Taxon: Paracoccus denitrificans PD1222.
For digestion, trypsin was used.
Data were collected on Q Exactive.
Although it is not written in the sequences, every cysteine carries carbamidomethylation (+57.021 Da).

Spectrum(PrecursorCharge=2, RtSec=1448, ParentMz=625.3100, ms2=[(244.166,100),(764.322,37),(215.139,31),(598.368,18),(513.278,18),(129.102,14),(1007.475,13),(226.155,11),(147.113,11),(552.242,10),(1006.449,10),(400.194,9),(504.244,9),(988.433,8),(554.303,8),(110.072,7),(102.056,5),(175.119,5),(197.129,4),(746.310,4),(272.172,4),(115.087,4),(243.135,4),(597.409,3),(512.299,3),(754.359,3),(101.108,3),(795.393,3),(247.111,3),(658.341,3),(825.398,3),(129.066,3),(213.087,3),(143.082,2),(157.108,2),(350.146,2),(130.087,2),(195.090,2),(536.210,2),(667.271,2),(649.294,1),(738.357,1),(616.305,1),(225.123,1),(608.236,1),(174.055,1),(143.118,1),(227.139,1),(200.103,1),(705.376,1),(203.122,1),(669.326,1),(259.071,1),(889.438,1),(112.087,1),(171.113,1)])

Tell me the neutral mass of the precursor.
1248.605 Da [(m/z − 1.00728) × 2].

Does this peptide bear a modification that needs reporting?
No, nothing to report.

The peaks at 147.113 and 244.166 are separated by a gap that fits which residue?
Gap: 97.053 | Match: proline (P) | Residue mass: 97.053

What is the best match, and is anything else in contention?
EIPDHGELDPK, highly likely, 90%

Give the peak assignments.
101.11 is K immonium, 102.06 is a1, 110.07 is H immonium, 129.10 is y1-H2O, 130.09 is y1-NH3, 147.11 is y1, 195.09 is int HG, 213.09 is int PD, 215.14 is a2, 225.12 is b2-H2O, 226.16 is y2-H2O, 227.14 is y2-NH3, 243.14 is b2, 244.17 is y2, 350.15 is int PDH, 504.24 is y9(2+), 536.21 is int PDHGE, 616.31 is parent-H2O(2+), 649.29 is b6, 658.34 is y6, 795.39 is y7, 988.43 is b9-H2O, 1006.45 is b9, 1007.48 is y9

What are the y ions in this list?
y1, y2, y6, y7 and y9.

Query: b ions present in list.
b2, b6 and b9.

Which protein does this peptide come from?
2-oxoglutarate dehydrogenase E1 component (Pden_0555, A1AZH3), residues 151 to 161.